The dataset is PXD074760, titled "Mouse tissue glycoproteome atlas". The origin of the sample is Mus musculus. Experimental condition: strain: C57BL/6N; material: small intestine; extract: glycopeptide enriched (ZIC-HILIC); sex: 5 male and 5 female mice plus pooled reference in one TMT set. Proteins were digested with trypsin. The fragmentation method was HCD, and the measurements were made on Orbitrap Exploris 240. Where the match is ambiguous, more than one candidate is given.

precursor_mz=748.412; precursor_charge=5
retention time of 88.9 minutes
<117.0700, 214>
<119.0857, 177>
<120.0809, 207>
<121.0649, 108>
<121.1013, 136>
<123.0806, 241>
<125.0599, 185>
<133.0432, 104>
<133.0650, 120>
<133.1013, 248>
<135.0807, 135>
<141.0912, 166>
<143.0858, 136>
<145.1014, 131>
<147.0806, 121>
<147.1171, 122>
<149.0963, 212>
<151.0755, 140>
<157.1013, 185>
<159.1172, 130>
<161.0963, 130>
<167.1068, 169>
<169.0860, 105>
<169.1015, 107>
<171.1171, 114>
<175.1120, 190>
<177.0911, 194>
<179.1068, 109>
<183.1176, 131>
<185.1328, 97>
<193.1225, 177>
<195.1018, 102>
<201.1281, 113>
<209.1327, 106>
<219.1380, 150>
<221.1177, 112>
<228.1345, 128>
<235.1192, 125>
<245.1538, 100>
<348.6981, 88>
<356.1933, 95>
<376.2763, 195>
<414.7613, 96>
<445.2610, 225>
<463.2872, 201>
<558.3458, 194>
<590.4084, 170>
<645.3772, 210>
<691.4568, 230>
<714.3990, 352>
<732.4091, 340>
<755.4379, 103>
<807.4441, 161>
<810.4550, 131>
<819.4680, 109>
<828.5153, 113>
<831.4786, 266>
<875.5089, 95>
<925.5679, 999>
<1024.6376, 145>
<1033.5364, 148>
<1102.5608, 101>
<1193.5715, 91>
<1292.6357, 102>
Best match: [+229.1629]-TNLSSVSDC[+57.0215]VQQVVELLQEQNIVPHTTIK[+229.1629]
Confidence: 0.99
Mods: a TMT 6/10/11-plex tag on the N-terminus, carbamidomethylation on C9 and a TMT 6/10/11-plex tag on K29
Formula: C156[13C]8H275N41[15N]2O53S
Theoretical neutral mass: 3737.0075 Da
Precursor neutral mass: 3737.024 Da
Matched peaks: y1 = 376.2763, y3 = 590.4084, y4 = 691.4568, y5 = 828.5153, y5++ = 414.7613, y6 = 925.5679, y6++ = 463.2872, y7 = 1024.6376, y13++ = 875.5089, b2 = 445.2610, b3 = 558.3458, b4 = 645.3772, b5 = 732.4091, b6 = 831.4786, b8 = 1033.5364, b9 = 1193.5715, b10 = 1292.6357, y12-NH3++ = 810.4550, b5-H2O = 714.3990, internal NL = 228.1345, internal PH = 235.1192, internal VQQ = 356.1933, imm(C(cam)) = 133.0432